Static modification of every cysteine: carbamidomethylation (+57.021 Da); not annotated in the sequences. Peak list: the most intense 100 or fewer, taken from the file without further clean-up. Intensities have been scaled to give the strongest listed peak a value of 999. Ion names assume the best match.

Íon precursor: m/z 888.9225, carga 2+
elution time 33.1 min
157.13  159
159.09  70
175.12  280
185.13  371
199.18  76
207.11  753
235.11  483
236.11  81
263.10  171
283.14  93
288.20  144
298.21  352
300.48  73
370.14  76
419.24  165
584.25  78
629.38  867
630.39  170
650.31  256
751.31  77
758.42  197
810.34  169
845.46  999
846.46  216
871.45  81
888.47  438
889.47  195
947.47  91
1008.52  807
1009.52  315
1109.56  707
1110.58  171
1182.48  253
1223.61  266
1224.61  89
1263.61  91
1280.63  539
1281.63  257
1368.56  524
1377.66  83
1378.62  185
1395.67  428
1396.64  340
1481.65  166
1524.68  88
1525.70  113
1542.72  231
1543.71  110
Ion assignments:
175.12	y1 +R
288.20	y2 +L
419.24	y3 +M
629.38	y5 +PI
758.42	y6 +E
845.46	y7 +S
1008.52	y8 +Y
1109.56	y9 +T
1223.61	y10 +N
1280.63	y11 +G
1395.67	y12 +D
1542.72	y13 +F
235.11	b2 +AY
1263.61	y11-NH3
1377.66	y12-H2O
1378.62	y12-NH3
1525.70	y13-NH3
751.31	b7-H2O
207.11	a2
263.10	internal FD
236.11	b2 isotope
630.39	y5 isotope
846.46	y7 isotope
1009.52	y8 isotope
1224.61	y10 isotope
1281.63	y11 isotope
1543.71	y13 isotope
Rank 1: AYFDGNTYSEPIMLR - very strong
Mods: none | Theoretical neutral mass: 1775.8189 Da | Precursor error: +6.5 ppm | Cleavages seen: 12 of 14 | Observed mass: 1775.830 Da

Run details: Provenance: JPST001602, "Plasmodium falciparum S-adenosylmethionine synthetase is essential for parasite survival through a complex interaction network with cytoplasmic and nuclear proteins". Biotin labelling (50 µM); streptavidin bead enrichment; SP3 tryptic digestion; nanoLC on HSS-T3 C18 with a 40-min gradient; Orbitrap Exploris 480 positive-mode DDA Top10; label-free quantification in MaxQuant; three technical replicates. Recorded for this sample: organism: Plasmodium falciparum; strain: NF54; extract: streptavidin pull-down of biotinylated proteins; method: nanoLC-MS/MS Orbitrap Exploris 480 DDA positive mode. The digest was prepared with trypsin. Fragmentation was done with HCD.